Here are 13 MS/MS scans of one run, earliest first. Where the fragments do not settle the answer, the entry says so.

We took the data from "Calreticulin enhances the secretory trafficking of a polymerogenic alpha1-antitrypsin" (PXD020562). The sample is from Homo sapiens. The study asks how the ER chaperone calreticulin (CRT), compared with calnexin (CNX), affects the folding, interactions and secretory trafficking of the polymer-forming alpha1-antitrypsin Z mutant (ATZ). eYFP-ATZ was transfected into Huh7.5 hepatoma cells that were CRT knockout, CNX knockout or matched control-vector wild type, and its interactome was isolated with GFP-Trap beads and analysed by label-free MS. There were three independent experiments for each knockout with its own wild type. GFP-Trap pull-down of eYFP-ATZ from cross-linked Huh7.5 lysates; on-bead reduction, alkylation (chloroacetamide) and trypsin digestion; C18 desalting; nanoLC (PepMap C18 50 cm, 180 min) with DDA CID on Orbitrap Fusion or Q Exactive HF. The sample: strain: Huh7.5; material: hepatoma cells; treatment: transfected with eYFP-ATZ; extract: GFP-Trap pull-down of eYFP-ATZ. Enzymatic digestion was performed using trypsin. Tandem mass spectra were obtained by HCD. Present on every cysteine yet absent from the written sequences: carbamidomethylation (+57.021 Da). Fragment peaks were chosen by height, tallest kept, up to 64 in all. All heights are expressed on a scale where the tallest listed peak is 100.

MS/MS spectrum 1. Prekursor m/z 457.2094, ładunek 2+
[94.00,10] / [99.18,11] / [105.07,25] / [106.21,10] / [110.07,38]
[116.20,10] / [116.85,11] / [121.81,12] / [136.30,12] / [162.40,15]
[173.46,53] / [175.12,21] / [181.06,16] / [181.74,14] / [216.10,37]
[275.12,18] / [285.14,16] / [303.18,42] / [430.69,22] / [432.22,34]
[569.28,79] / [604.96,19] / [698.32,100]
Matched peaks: 175.12 [y1], 303.18 [y2], 432.22 [y3], 569.28 [y4], 285.14 [y4²⁺], 698.32 [y5], 216.10 [b2], 110.07 [imm(H)]
Top hit: SQEHEQR
Estimated confidence: 99%

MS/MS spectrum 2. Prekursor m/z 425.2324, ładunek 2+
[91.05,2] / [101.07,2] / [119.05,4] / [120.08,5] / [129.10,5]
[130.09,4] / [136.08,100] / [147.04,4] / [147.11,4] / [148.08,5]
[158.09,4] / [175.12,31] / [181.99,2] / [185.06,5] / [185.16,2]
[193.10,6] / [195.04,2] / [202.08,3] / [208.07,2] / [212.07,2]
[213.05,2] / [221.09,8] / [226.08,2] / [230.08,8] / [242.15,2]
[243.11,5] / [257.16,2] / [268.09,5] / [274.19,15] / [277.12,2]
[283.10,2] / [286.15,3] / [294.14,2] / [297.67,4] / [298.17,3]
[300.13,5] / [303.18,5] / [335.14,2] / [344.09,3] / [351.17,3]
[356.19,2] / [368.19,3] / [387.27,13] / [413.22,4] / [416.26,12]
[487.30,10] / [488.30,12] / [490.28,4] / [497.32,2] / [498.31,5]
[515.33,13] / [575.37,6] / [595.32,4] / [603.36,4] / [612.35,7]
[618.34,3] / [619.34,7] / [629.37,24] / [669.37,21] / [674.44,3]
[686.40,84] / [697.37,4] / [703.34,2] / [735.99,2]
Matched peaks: 175.12 [y1], 274.19 [y2], 387.27 [y3], 515.33 [y4], 629.37 [y5], 686.40 [y6], 221.09 [b2], 335.14 [b3], 158.09 [y1-NH3], 257.16 [y2-NH3], 497.32 [y4-H2O], 498.31 [y4-NH3], 612.35 [y5-NH3], 669.37 [y6-NH3], 193.10 [a2], 242.15 [int QL], 243.11 [int NQ], 300.13 [int GNQ], 356.19 [int NQL], 413.22 [int GNQL], 101.07 [imm(Q)], 136.08 [imm(Y)]
Top hit: YGNQLVR
Estimated confidence: 99%

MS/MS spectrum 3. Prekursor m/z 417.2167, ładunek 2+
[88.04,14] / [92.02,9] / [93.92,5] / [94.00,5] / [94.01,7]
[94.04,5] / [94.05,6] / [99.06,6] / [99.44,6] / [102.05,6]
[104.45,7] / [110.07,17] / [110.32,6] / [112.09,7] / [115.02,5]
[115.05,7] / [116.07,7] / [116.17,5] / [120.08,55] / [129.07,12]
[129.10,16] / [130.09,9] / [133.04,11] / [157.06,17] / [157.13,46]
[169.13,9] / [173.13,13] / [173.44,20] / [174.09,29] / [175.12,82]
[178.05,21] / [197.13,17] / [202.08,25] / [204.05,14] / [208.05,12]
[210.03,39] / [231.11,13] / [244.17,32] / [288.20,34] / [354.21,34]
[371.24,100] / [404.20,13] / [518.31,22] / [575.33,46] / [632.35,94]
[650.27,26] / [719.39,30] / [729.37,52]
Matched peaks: 175.12 [y1], 371.24 [y3], 518.31 [y4], 575.33 [y5], 632.35 [y6], 719.39 [y7], 202.08 [b2], 354.21 [y3-NH3], 174.09 [a2], 115.05 [int GG], 169.13 [int PV-CO], 197.13 [int PV], 112.09 [imm(R-NH3)], 120.08 [imm(F)]
Top hit: NSGGFPVR
Estimated confidence: 99%

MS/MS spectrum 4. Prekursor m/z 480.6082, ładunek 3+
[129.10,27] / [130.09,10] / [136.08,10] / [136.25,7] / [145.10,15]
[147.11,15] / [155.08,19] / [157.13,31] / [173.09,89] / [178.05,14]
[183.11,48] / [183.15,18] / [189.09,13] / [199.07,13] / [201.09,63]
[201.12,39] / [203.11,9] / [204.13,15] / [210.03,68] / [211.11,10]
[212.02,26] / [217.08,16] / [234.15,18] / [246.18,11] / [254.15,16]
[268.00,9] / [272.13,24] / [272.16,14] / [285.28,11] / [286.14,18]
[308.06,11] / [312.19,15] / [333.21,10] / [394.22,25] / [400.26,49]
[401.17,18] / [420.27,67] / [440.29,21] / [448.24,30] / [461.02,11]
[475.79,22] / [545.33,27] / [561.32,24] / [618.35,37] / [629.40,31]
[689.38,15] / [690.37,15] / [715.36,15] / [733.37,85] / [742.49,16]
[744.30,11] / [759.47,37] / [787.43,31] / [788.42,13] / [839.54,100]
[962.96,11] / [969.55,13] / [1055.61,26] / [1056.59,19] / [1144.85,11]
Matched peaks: 147.11 [y1], 204.13 [y2], 400.26 [y4], 629.40 [y6], 742.49 [y7], 839.54 [y8], 420.27 [y8²⁺], 1055.61 [y10], 201.09 [b2], 272.13 [b3], 129.10 [y1-H2O], 130.09 [y1-NH3], 475.79 [y9-H2O²⁺], 173.09 [a2], 254.15 [int PVG], 272.16 [int ALS], 312.19 [int PLT], 440.29 [int PLTK]
Top hit: AEALSEPLTKPVGK
Estimated confidence: 99%
Probably mixed in: EVDGLDVSK [z=2] - 234.15 [y2], 333.21 [y3], 401.17 [b4], 448.24 [y4], 561.32 [y5], 618.35 [y6], 733.37 [y7]

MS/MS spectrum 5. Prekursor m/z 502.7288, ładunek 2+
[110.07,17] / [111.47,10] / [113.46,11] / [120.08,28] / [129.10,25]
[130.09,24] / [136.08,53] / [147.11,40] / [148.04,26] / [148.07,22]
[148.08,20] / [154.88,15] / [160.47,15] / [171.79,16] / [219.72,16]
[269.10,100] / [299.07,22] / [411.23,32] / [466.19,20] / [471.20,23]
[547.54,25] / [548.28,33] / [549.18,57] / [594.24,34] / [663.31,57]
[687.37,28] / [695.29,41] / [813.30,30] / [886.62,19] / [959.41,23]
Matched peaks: no assignments
Top hit: unassigned

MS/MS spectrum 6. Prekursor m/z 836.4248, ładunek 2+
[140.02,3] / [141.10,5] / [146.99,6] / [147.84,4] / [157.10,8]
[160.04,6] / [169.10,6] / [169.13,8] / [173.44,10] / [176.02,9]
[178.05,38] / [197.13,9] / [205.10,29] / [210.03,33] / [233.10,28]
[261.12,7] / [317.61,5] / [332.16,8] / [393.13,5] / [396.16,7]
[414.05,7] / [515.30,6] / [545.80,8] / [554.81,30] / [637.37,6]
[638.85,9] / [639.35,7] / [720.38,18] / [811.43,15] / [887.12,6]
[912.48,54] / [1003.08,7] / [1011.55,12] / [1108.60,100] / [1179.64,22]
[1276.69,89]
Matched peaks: 637.37 [y5], 811.43 [y7], 912.48 [y8], 1011.55 [y9], 1108.60 [y10], 554.81 [y10²⁺], 1179.64 [y11], 1276.69 [y12], 638.85 [y12²⁺], 720.38 [y13²⁺], 233.10 [b2], 396.16 [b3], 545.80 [y10-H2O²⁺], 205.10 [a2], 141.10 [int PA-CO], 169.10 [int PA], 169.13 [int PV-CO], 197.13 [int PV], 261.12 [int YP], 332.16 [int YPA]
Top hit: TMYPAPVTSSVYLSR
Estimated confidence: 99%

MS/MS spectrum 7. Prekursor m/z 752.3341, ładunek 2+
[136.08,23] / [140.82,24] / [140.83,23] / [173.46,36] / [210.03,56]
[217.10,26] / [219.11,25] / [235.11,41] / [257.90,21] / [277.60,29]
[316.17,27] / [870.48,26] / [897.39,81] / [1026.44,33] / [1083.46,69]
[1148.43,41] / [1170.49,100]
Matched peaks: 897.39 [y9], 1026.44 [y10], 1083.46 [y11], 1170.49 [y12], 235.11 [b2], 217.10 [b2-H2O], 316.17 [b3-H2O], 136.08 [imm(Y)]
Top hit: FSVSGEGEGDATYGK
Estimated confidence: 90%

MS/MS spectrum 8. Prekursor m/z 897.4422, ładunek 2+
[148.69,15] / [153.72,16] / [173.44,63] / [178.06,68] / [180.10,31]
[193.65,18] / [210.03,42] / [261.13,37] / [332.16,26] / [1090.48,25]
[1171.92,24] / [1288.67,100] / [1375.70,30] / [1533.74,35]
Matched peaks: 1288.67 [y12], 1375.70 [y13], 1533.74 [y15], 261.13 [b2], 332.16 [b3]
Top hit: IM(+15.99)ASSPDMDLATVSALR
Estimated confidence: 90%

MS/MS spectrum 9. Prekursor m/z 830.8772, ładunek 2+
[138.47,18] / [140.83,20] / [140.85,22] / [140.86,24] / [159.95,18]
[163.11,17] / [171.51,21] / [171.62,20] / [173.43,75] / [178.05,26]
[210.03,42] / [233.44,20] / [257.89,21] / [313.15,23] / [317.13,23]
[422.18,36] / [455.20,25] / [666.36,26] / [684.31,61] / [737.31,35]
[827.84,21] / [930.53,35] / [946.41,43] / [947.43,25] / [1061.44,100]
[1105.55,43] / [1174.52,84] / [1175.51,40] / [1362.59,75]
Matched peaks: 422.18 [y3], 684.31 [y5], 946.41 [y7], 1061.44 [y8], 1174.52 [y9], 1362.59 [y11], 737.31 [y12-NH3²⁺], 317.13 [int QGM]
Top hit: AVQGMLDFDYVCSR
Estimated confidence: 90%

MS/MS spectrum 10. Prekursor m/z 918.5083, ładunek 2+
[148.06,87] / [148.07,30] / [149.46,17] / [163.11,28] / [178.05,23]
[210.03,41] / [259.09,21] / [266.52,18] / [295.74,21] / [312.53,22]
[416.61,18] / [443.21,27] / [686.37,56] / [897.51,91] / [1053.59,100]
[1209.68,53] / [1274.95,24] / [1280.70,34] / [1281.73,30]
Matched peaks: 897.51 [y8], 1053.59 [y10], 1209.68 [y12], 1280.70 [y13], 443.21 [b4]
Top hit: AIEEIAGVGVPELINSPK
Estimated confidence: 90%

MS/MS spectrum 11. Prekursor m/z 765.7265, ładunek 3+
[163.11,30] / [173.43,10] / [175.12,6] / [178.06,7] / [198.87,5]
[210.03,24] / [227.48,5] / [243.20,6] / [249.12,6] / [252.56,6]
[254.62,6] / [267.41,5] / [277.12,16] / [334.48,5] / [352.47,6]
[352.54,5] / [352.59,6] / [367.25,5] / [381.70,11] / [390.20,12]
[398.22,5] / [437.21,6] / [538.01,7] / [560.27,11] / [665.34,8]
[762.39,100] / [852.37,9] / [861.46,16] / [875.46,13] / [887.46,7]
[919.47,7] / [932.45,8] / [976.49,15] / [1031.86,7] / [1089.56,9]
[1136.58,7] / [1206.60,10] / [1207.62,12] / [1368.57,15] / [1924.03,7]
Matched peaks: 175.12 [y1], 665.34 [y6], 762.39 [y7], 381.70 [y7²⁺], 861.46 [y8], 976.49 [y9], 1089.56 [y10], 277.12 [b2], 390.20 [b3], 875.46 [b7], 1206.60 [b10], 249.12 [a2], 560.27 [int PYALD]
Top hit: FELLEKDPYALDVPNTAFGR
Estimated confidence: 90%

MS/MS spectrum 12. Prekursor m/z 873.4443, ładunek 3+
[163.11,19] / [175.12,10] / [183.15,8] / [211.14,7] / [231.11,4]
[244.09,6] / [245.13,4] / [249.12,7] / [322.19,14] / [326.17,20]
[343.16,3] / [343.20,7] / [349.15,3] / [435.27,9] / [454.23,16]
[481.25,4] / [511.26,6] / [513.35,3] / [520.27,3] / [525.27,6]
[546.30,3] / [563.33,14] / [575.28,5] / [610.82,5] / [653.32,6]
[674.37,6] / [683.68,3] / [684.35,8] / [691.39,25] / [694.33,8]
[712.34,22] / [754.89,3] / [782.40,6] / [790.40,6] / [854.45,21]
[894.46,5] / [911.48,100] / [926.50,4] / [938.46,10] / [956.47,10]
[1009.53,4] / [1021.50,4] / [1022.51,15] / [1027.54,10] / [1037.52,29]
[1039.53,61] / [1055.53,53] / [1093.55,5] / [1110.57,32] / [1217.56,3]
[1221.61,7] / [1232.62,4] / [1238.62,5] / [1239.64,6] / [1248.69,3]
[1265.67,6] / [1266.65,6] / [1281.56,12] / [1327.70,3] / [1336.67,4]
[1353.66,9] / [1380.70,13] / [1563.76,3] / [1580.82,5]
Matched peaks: 175.12 [y1], 322.19 [y2], 435.27 [y3], 563.33 [y4], 691.39 [y5], 854.45 [y6], 911.48 [y7], 1039.53 [y8], 520.27 [y8²⁺], 1110.57 [y9], 1238.62 [y10], 1353.66 [y11], 782.40 [y13²⁺], 1022.51 [y17²⁺], 575.28 [b5], 712.34 [b6], 956.47 [b8], 1055.53 [b9], 1265.67 [b11], 1380.70 [b12], 790.40 [b14²⁺], 546.30 [y4-NH3], 674.37 [y5-NH3], 1093.55 [y9-NH3], 1221.61 [y10-NH3], 694.33 [b6-H2O], 938.46 [b8-H2O], 1037.52 [b9-H2O], 249.12 [a2], 684.35 [a6], 1027.54 [a9], 183.15 [int PL-CO], 211.14 [int PL], 244.09 [int DQ], 245.13 [int PF], 326.17 [int PLD], 349.15 [int QGY], 454.23 [int PLDQ], 525.27 [int PLDQA], 653.32 [int PLDQAQ]
Top hit: EFANIHPFVPLDQAQGYQQLFR
Estimated confidence: 99%

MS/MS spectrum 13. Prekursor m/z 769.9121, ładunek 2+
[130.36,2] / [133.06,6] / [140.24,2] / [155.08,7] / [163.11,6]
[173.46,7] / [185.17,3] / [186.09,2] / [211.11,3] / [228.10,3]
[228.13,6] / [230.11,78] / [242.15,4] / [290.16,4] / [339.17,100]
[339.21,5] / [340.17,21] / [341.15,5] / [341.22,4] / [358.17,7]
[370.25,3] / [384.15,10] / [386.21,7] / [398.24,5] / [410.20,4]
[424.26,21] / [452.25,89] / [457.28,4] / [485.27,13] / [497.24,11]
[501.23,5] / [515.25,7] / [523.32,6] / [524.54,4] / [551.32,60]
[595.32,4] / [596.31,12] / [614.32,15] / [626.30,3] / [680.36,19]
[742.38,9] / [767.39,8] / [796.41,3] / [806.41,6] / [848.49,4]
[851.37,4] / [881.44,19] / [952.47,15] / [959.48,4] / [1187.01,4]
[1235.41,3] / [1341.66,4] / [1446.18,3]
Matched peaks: no assignments
Top hit: unidentified